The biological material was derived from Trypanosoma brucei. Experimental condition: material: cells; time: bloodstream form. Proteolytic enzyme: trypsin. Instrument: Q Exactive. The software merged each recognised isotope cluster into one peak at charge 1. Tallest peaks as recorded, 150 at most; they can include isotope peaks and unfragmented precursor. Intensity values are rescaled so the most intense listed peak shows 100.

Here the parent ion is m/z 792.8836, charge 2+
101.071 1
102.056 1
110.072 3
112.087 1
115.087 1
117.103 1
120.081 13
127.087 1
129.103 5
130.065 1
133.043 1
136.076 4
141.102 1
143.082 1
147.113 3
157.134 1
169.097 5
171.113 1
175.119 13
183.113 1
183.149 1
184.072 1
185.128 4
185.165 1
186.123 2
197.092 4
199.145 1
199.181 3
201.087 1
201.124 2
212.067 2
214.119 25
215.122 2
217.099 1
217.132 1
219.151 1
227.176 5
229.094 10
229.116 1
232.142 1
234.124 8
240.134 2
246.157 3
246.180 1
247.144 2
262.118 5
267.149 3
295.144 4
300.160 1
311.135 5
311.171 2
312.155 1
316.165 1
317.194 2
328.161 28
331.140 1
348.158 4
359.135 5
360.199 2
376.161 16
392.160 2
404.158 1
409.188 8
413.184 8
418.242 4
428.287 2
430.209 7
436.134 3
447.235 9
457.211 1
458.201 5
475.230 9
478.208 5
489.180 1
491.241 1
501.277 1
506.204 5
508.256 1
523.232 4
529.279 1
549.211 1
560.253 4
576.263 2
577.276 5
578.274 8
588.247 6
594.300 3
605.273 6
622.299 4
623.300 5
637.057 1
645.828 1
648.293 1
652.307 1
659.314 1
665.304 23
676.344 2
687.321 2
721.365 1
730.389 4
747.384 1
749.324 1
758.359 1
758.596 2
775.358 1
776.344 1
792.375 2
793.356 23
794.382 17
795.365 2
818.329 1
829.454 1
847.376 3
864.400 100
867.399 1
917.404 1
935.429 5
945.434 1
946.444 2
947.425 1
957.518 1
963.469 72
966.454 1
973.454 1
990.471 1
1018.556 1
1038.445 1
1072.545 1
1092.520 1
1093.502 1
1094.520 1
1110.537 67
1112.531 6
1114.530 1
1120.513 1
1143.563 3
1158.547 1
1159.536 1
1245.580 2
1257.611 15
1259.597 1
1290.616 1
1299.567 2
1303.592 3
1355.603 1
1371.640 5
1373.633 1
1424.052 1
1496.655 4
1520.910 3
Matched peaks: y1 = 175.119; y2 = 246.157; y3 = 317.194; y4 = 418.242; y5 = 578.274; y6 = 665.304; y8 = 864.400; y9 = 963.469; y10 = 1110.537; y11 = 1257.611; y12 = 1371.640; b2 = 214.119; b3 = 328.161; b4 = 475.230; b5 = 622.299; b6 = 721.365; y7-H2O = 775.358; y7-NH3 = 776.344; y8-NH3 = 847.376; y9-NH3 = 946.444; y10-H2O = 1092.520; y10-NH3 = 1093.502; b2-NH3 = 197.092; b3-NH3 = 311.135; b4-NH3 = 458.201; b5-NH3 = 605.273; b9-NH3 = 990.471; a2 = 186.123; a4 = 447.235; a5 = 594.300; int(AA-CO) = 115.087; int(AA) = 143.082; int(VA) = 171.113; int(FV-CO) = 219.151; int(NN) = 229.094; int(NF-CO) = 234.124; int(FV) = 247.144; int(NF) = 262.118; int(FF-CO) = 267.149; int(FF) = 295.144; int(NNF) = 376.161; int(C[+57.0215]TAA) = 404.158; int(NFF) = 409.188; int(NFFV) = 508.256; int(NNFF) = 523.232; imm(Q) = 101.071; imm(R-NH3) = 112.087; imm(F) = 120.081; imm(C(cam)) = 133.043; b2 iso1 = 215.122
Best candidate: VNNFFVAQSC[+57.0215]TAAR (confidence 0.99)
Formula: C68H105N21O21S
Precursor error: +0.7 ppm
Species: Trypanosoma brucei
Observed mass: 1583.753 Da